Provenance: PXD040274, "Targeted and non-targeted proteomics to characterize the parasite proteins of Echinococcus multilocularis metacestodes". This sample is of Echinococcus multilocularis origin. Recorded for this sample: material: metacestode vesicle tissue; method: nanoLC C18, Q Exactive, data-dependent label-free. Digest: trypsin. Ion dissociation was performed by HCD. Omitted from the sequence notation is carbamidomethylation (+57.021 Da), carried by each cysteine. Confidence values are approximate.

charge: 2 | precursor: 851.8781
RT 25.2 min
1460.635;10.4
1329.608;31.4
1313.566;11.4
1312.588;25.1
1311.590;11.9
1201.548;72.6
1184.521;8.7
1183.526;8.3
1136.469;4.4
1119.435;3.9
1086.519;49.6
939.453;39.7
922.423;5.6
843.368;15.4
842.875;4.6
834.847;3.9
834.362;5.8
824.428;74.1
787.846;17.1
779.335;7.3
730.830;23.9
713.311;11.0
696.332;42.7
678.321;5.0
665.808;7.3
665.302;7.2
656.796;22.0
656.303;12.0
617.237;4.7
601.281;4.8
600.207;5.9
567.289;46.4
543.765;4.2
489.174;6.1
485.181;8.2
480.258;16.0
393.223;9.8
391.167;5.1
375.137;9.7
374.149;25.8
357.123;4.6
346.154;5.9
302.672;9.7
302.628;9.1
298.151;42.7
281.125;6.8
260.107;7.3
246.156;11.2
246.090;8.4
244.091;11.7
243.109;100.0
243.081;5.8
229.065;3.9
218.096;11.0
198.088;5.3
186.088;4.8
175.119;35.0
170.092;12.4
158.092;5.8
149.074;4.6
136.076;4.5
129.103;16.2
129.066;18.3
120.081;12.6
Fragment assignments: 175.119 is y1 +R, 246.156 is y2 +A, 393.223 is y3 +F, 480.258 is y4 +S, 567.289 is y5 +S, 696.332 is y6 +E, 824.428 is y7 +K, 939.453 is y8 +D, 1086.519 is y9 +F, 543.765 is y9(2+), 1201.548 is y10 +D, 601.281 is y10(2+), 1329.608 is y11 +Q, 665.302 is y11(2+), 1460.635 is y12 +M, 730.830 is y12(2+), 787.846 is y13(2+) +N, 129.066 is b2 +GA, 243.109 is b3 +N, 374.149 is b4 +M, 617.237 is b6 +QD, 1136.469 is b10, 158.092 is y1-NH3, 678.321 is y6-H2O, 922.423 is y8-NH3, 1183.526 is y10-H2O, 1184.521 is y10-NH3, 1311.590 is y11-H2O, 1312.588 is y11-NH3, 656.303 is y11-H2O(2+), 656.796 is y11-NH3(2+), 779.335 is y13-NH3(2+), 357.123 is b4-NH3, 485.181 is b5-NH3, 600.207 is b6-NH3, 1119.435 is b10-NH3, 346.154 is a4, 842.875 is p-H2O(2+), 843.368 is p-NH3(2+), 186.088 is AN internal, 218.096 is NM-CO internal, 244.091 is QD internal, 246.090 is NM internal, 260.107 is MQ internal, 375.137 is MQD internal, 489.174 is NMQD internal, 120.081 is F immonium, 665.808 is y11(2+)+i
Likeliest peptide: GANMQDFDKESSFAR
Posterior probability: 0.99
Precursor mass error: -0.0 ppm
Share of listed intensity explained: 85%
Bonds covered: 13 of 14
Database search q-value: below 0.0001
From protein: Tegumental antigen (EmuJ_001201000, A0A068XYX1)
Taxon: Echinococcus multilocularis